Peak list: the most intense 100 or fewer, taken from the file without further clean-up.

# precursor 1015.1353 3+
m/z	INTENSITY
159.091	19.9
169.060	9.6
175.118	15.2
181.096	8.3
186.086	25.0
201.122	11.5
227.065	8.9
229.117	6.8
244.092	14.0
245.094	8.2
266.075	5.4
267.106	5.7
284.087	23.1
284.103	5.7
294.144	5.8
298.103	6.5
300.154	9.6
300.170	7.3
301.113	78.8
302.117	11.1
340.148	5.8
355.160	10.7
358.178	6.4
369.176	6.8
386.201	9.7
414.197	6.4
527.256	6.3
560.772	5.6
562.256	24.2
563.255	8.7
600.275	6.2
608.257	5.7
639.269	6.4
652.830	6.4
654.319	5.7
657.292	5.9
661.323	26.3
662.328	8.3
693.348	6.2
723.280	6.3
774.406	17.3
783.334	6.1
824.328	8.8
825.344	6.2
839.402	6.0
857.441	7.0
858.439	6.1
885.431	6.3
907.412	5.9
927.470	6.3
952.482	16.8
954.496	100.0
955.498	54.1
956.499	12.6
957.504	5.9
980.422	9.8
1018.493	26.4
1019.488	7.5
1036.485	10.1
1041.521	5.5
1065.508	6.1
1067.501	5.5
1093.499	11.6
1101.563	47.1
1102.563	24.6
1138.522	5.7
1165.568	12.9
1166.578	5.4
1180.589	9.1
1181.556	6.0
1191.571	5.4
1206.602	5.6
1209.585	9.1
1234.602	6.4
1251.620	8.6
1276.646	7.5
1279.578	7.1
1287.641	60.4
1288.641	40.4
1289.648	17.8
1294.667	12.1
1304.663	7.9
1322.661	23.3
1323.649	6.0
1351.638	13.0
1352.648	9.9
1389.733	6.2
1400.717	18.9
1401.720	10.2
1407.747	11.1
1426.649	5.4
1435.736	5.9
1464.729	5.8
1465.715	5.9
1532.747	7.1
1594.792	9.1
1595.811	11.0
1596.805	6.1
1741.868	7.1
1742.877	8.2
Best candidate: GQDLWGVTDHEFGHIWFPM[Oxidation]IVGSNER
Assignment confidence: 0.99
Calculated monoisotopic mass: 3042.4083 Da
Share of listed intensity explained: 64%
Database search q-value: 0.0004
Protein: Aminopeptidase N-like protein peptidase family M1 (Fjoh_3437, A5FEB2)
Taxon: Flavobacterium johnsoniae
Peak identities: 954.496 -> y9-CH4SO; 301.113 -> b3; 1287.641 -> y11-CH4SO; 955.498 -> y9-CH4SO+i; 1101.563 -> y10-CH4SO; 1288.641 -> y11-CH4SO+i; 1018.493 -> y9; 661.323 -> y6; 186.086 -> b2; 1102.563 -> y10-CH4SO+i; 562.256 -> y5; 284.087 -> b3-NH3; 159.091 -> Imm-W; 1400.717 -> y12-CH4SO; 1289.648 -> y11-CH4SO+2i; 774.406 -> y7; 175.118 -> y1; 1351.638 -> y11; 1165.568 -> y10; 956.499 -> y9-CH4SO+2i; 302.117 -> b3+i; 1401.720 -> y12-CH4SO+i; 1036.485 -> y17²⁺; 1352.648 -> y11+i; 386.201 -> a4; 169.060 -> b2-NH3; 563.255 -> y5+i; 662.328 -> y6+i; 1742.877 -> y15-CH4SO+i; 1019.488 -> y9+i; 1741.868 -> y15-CH4SO; 857.441 -> y8-CH4SO; 414.197 -> b4; 358.178 -> internal-PM[Oxidation]I; 600.275 -> b5; 858.439 -> y8-CH4SO+i; 839.402 -> b8-H2O; 957.504 -> y9-CH4SO+3i; 657.292 -> b6; 1464.729 -> y12; 1166.578 -> y10+i

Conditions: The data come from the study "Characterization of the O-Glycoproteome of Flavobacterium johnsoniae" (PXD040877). Taxon: Flavobacterium johnsoniae UW101. Recorded for this sample: strain: UW101; material: soluble fraction; extract: SDS-PAGE gel bands, trypsin digest. Enzymatic digestion was performed using trypsin. Source instrument: Orbitrap Fusion Lumos.